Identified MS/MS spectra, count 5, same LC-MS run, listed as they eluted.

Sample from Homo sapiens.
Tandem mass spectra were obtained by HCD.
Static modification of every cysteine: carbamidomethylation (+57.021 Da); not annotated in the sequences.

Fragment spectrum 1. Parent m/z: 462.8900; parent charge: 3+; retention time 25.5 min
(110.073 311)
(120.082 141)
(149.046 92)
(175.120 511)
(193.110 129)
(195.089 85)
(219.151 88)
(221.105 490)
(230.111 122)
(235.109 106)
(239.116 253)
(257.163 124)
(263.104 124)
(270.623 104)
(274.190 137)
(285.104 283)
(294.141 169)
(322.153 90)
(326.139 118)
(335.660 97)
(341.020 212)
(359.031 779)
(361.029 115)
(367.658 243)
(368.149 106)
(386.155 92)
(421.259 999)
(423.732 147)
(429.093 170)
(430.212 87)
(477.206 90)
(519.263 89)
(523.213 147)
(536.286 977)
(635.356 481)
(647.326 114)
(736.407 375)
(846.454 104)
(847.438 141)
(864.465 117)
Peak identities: immonium H = 110.073, immonium F = 120.082, y1 = 175.120, b2-CH4SO = 221.105, internal DF-CO = 235.109, internal HT = 239.116, y2-NH3 = 257.163, internal DF = 263.104, y2 = 274.190, b2 = 285.104, b3-CH4SO = 322.153, b5^2 = 326.139, b6-H2O^2 = 367.658, b6-NH3^2 = 368.149, b3 = 386.155, y3 = 421.259, y7-H2O^2 = 423.732, y4-NH3 = 519.263, b4 = 523.213, y4 = 536.286, y5 = 635.356, y6 = 736.407, y7-H2O = 846.454, y7-NH3 = 847.438, y7 = 864.465
Call: M[+15.9949]HTHQTVDFVR (90%)
Modifications: oxidation on M1; Monoisotopic mass: 1385.6510 Da; Precursor error: -2.1 ppm; Explained intensity: 73%; Protein's organism: Homo sapiens; Precursor neutral mass: 1385.648 Da

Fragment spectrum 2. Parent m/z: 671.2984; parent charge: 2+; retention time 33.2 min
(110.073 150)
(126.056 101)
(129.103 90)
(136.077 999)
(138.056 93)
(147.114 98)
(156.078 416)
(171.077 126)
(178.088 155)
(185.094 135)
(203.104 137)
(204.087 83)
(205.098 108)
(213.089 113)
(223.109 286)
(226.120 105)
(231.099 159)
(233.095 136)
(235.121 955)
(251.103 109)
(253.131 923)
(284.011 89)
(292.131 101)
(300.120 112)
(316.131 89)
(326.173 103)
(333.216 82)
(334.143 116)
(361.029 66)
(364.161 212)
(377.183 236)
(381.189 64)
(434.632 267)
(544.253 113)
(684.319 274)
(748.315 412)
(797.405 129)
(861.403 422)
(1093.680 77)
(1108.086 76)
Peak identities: immonium H = 110.073, immonium Y = 136.077, y1 = 156.078, internal TE-CO = 203.104, internal TE-H2O = 213.089, a2 = 223.109, internal QP = 226.120, internal TE = 231.099, b2-H2O = 233.095, y2-H2O = 235.121, b2 = 251.103, y2 = 253.131, internal YQ = 292.131, b3-H2O = 334.143, y3-NH3 = 364.161, y3 = 381.189, y4 = 544.253, y6-CH4SO = 684.319, y6 = 748.315, y7-CH4SO = 797.405, y7 = 861.403
Call: YSTELGM[+15.9949]YQPH (99%)
Modifications: oxidation on M7; Monoisotopic mass: 1340.5707 Da; Precursor error: +8.6 ppm; Explained intensity: 74%; Protein's organism: Homo sapiens; Precursor neutral mass: 1340.582 Da

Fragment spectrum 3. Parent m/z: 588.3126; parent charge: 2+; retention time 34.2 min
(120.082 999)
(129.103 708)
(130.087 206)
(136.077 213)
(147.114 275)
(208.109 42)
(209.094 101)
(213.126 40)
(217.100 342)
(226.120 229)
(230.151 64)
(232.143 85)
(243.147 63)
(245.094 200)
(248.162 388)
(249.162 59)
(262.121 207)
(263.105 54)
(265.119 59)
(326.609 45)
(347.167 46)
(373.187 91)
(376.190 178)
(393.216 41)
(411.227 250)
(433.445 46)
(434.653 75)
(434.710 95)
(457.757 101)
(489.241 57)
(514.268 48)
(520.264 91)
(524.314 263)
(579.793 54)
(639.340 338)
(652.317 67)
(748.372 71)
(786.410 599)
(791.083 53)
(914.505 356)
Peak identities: immonium F = 120.082, y1-H2O = 129.103, y1-NH3 = 130.087, immonium Y = 136.077, y1 = 147.114, y2-H2O = 230.151, internal NK = 243.147, b2-NH3 = 245.094, y2 = 248.162, b2 = 262.121, internal FD = 263.105, internal YT = 265.119, b3-NH3 = 373.187, internal FDL = 376.190, y3-H2O = 393.216, y3 = 411.227, y7^2 = 457.757, b4-NH3 = 520.264, y4 = 524.314, y5 = 639.340, b5 = 652.317, b6-NH3 = 748.372, y6 = 786.410, y7 = 914.505
Call: FNKFDLYTK (99%)
Modifications: none; Monoisotopic mass: 1174.6023 Da; Precursor error: +7.1 ppm; Explained intensity: 81%; Protein's organism: Homo sapiens; Precursor neutral mass: 1174.611 Da

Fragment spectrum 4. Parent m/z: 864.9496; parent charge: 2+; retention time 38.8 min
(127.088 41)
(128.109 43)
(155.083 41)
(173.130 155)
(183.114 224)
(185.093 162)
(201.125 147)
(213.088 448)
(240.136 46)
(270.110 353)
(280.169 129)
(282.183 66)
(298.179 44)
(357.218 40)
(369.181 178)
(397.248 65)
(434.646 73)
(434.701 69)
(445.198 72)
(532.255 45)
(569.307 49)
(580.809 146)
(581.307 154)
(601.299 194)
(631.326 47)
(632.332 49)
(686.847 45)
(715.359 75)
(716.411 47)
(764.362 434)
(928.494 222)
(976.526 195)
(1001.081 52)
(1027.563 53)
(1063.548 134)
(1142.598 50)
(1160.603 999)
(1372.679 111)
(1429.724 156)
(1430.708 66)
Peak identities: internal GP-CO = 127.088, internal GP = 155.083, a2 = 173.130, b2-H2O = 183.114, internal PS = 185.093, b2 = 201.125, internal PD = 213.088, internal GPD = 270.110, internal PSL-H2O = 280.169, b3-H2O = 282.183, internal PSL = 298.179, b4 = 357.218, internal VGPD = 369.181, internal PSLV = 397.248, y4 = 445.198, internal YRPD = 532.255, b6 = 569.307, y10^2 = 580.809, y10^2+i = 581.307, y5 = 601.299, y12^2 = 686.847, y13^2 = 715.359, internal PSLVYR = 716.411, y6 = 764.362, y8 = 976.526, y9 = 1063.548, y10-H2O = 1142.598, y10 = 1160.603, y12 = 1372.679, y13 = 1429.724
Call: VTVGPDPSLVYRPDVD (99%)
Modifications: none; Monoisotopic mass: 1727.8730 Da; Precursor error: +6.7 ppm; Explained intensity: 87%; Protein's organism: Homo sapiens; Precursor neutral mass: 1727.885 Da

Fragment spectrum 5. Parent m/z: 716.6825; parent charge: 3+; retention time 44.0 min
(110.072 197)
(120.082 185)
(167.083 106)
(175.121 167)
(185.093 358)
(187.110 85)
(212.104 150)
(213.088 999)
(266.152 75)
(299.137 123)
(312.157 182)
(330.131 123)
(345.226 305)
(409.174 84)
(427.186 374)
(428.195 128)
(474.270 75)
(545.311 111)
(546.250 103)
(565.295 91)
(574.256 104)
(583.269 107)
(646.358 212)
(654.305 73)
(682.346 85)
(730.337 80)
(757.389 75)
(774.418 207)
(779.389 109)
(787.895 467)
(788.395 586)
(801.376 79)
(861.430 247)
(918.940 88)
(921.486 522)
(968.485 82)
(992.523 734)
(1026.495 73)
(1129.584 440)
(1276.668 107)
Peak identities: immonium H = 110.072, immonium F = 120.082, y1 = 175.121, a2 = 185.093, internal PN = 212.104, b2 = 213.088, internal PNS = 299.137, b3 = 312.157, internal DVD = 330.131, y3 = 345.226, b4-H2O = 409.174, b4 = 427.186, y4 = 474.270, y5 = 545.311, y10^2 = 565.295, b5 = 574.256, internal PNSFH = 583.269, y6 = 646.358, internal PNSFHA = 654.305, y12^2 = 682.346, y7-NH3 = 757.389, y7 = 774.418, y14-NH3^2 = 779.389, y14^2 = 787.895, y14^2+i = 788.395, y15^2 = 861.430, y16^2 = 918.940, y8 = 921.486, y17^2 = 968.485, y9 = 992.523, y10 = 1129.584
Call: PDVDFPNSFHAFQTAEGIR (99%)
Modifications: none; Monoisotopic mass: 2147.0072 Da; Precursor error: +8.6 ppm; Explained intensity: 90%; Protein's organism: Homo sapiens; Precursor neutral mass: 2147.026 Da